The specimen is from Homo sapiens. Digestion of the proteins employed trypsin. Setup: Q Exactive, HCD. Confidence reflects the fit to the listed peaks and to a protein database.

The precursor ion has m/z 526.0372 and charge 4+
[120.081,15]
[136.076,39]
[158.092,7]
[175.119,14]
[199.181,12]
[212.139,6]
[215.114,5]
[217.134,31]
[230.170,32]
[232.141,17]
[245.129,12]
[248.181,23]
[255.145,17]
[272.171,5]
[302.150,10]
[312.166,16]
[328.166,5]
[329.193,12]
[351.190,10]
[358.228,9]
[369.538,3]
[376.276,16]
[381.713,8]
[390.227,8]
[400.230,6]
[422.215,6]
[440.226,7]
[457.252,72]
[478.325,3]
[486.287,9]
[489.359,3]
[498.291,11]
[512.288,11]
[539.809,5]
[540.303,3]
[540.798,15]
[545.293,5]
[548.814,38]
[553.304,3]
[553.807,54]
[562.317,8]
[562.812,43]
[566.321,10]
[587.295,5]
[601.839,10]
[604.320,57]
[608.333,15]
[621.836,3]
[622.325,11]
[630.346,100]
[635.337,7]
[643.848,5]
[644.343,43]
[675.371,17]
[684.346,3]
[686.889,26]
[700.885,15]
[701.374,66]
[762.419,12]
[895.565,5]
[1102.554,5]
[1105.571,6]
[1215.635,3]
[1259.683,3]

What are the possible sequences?
[+229.1629]-QQHRPFTYLPFGAGPR (99%)

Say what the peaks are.
ion	m/z
y5	457.25
y7	701.37
y6	604.32
b7-H2O²⁺	553.81
b7²⁺	562.81
b8²⁺	644.34
imm(Y)	136.08
cleaved tag	230.17
int PF-CO	217.13
y2-NH3	255.15
y3-NH3	312.17
imm(F)	120.08
b9²⁺	700.89
y1	175.12
b4-NH3	762.42
int PF	245.13
y3	329.19
b6²⁺	512.29
int PFTYL	622.33
int PFG	302.15
y7²⁺	351.19
b1	358.23
b2	486.29
b4²⁺	390.23
b4-NH3²⁺	381.71
b8-H2O²⁺	635.34
y1-NH3	158.09
y5-NH3	440.23
y4	400.23
y6-NH3	587.30
y2	272.17
y7-NH3	684.35

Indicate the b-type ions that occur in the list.
b1, b2, b4, b6, b7, b8 and b9.

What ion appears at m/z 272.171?
Ion y2 is the peak at m/z 272.171: the last 2 residues (PR), charge 1+.

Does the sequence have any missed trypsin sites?
No site was missed.